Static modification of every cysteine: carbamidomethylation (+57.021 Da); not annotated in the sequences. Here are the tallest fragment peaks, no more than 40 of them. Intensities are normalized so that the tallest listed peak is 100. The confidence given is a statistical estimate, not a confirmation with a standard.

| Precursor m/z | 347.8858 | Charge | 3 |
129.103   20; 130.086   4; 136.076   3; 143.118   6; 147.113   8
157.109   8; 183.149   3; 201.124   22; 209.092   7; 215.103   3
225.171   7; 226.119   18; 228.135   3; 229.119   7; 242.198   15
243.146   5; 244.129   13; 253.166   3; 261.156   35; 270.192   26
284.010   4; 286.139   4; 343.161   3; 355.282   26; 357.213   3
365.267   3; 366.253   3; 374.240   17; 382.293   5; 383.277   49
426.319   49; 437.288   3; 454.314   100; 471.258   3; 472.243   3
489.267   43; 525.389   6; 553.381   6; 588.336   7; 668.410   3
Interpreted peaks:
147.113 → y1
261.156 → y2
374.240 → y3
489.267 → y4
588.336 → y5
270.192 → b2
383.277 → b3
454.314 → b4
553.381 → b5
668.410 → b6
129.103 → y1-H2O
130.086 → y1-NH3
243.146 → y2-H2O
244.129 → y2-NH3
357.213 → y3-NH3
471.258 → y4-H2O
472.243 → y4-NH3
253.166 → b2-NH3
365.267 → b3-H2O
366.253 → b3-NH3
437.288 → b4-NH3
242.198 → a2
355.282 → a3
426.319 → a4
525.389 → a5
201.124 → DI-CO internal
215.103 → VD internal
228.135 → IN internal
229.119 → DI internal
286.139 → AVD internal
343.161 → DIN internal
Assignment: RIIAVDINK
Reliability: 99%
Also possible: nothing close
Elemental formula: C46H84N14O13 | Monoisotopic mass: 1040.6342 Da | Stretches of unproven order: R1-I2

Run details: Derived from Homo sapiens. The fragmentation method was HCD.